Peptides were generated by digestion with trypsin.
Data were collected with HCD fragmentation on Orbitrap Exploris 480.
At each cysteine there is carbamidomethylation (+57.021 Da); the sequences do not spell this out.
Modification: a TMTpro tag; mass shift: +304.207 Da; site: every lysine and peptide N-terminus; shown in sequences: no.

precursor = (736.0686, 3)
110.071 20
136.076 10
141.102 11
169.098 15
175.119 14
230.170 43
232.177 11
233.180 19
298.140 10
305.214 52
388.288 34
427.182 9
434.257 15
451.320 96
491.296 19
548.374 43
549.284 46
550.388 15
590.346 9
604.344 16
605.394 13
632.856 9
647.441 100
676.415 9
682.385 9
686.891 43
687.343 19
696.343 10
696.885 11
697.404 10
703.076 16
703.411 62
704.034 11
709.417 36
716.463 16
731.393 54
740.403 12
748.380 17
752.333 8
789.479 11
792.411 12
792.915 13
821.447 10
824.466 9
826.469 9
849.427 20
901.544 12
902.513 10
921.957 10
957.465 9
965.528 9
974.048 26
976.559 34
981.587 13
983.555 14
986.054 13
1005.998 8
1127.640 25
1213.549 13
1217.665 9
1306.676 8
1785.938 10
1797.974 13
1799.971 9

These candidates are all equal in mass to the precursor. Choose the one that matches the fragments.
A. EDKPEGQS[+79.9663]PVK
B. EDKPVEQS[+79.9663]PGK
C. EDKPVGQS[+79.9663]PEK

A, EDKPEGQS[+79.9663]PVK. Totals of matched b and y ions: 10 for A, 6 for B and 5 for C.

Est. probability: 0.99
Peak identities:
tag ion 305.214
b1 434.257
y1 451.320
b3(2+) 491.296
b2 549.284
y2 550.388
b5(2+) 604.344
b6(2+) 632.856
y3 647.441
b7(2+) 696.885
p-H3PO4(3+) 703.411
y4-H3PO4 716.463
b8-H3PO4(2+) 731.393
y6-H3PO4 901.544
b3 981.587
y8-H3PO4 1127.640